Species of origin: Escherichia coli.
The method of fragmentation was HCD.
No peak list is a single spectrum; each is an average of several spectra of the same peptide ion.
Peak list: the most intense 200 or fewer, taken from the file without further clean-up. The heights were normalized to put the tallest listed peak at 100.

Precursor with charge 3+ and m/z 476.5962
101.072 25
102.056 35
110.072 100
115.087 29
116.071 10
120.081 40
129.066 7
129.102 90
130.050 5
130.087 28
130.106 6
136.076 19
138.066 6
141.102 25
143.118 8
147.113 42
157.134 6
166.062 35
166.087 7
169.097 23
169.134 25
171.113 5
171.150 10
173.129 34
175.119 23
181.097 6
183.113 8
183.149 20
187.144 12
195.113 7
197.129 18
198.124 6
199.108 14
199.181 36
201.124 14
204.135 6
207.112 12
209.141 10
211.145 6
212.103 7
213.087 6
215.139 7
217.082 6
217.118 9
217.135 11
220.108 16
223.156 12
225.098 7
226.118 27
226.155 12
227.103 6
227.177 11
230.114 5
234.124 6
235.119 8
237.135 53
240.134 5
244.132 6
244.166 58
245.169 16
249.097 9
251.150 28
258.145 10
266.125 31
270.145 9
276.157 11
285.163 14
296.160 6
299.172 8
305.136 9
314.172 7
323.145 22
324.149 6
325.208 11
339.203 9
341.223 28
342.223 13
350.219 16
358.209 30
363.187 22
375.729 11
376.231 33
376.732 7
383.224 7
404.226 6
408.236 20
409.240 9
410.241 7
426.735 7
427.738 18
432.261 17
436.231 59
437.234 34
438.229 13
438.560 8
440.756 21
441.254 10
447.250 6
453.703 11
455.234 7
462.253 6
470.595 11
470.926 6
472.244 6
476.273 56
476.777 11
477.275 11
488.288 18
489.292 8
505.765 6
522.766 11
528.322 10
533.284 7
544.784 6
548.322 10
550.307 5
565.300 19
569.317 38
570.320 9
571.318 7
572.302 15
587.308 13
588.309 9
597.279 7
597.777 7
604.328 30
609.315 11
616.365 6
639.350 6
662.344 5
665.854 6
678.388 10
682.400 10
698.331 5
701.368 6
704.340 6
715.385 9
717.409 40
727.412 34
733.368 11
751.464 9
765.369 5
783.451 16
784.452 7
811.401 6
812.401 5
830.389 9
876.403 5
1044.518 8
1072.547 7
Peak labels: 147.113 is y1 | 276.157 is y2 | 363.187 is y3 | 604.328 is y5 | 733.368 is y6 | 1072.547 is y9 | 129.102 is y1-H2O | 130.087 is y1-NH3 | 258.145 is y2-H2O | 587.308 is y5-NH3 | 339.203 is b3-NH3 | 565.300 is b5-NH3 | 678.388 is b6-NH3 | 101.072 is a1 | 470.595 is precursor-H2O^3 | 102.056 is imm E | 130.106 is y1-H2O+i | 470.926 is precursor-H2O^3+i | 588.309 is y5-NH3+i
Best match: QVKPELEQLSEK
How sure: strong
PTMs: none
Chemical formula: C62H106N16O22
Share of listed intensity explained: 17%
Residues whose order the peaks leave open: Q1-K3, P4-L6, Q8-L9